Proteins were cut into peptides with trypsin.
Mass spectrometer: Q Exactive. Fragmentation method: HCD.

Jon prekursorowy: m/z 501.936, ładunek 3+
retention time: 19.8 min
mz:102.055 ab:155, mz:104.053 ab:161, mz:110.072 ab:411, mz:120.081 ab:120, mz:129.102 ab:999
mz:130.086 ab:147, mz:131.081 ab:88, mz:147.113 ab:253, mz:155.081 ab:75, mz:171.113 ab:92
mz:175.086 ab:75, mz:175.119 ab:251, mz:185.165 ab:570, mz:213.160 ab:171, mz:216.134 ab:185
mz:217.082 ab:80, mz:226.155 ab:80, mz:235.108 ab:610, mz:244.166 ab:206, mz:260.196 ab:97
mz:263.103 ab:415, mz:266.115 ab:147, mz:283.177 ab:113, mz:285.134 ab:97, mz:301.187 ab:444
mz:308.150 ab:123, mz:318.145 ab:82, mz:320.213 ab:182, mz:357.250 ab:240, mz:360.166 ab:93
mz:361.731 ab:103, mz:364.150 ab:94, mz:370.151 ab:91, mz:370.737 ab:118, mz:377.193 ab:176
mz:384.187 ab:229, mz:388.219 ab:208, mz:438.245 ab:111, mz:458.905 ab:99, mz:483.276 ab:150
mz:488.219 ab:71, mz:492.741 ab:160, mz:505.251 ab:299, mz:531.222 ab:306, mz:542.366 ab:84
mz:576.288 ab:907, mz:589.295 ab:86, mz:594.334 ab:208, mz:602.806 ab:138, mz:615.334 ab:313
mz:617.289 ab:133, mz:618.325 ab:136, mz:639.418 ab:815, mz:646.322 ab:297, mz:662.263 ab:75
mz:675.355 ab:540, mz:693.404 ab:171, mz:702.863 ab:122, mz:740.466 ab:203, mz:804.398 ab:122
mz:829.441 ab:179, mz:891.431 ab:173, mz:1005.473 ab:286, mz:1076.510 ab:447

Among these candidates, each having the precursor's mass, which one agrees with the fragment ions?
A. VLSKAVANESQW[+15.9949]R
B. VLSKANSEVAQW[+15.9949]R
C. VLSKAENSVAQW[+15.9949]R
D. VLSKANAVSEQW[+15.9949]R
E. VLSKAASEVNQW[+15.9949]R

(B)

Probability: 90%
Fragment annotation:
mz,ion
102.06,imm(E)
175.12,y(1)
185.17,a(2)
213.16,b(2)
360.17,y(2)-NH3
377.19,y(2)
505.25,y(3)
576.29,y(4)
602.81,y(10)++
646.32,y(11)++
675.36,y(5)
702.86,y(12)++
804.40,y(6)
829.44,b(8)
891.43,y(7)
1005.47,y(8)
1076.51,y(9)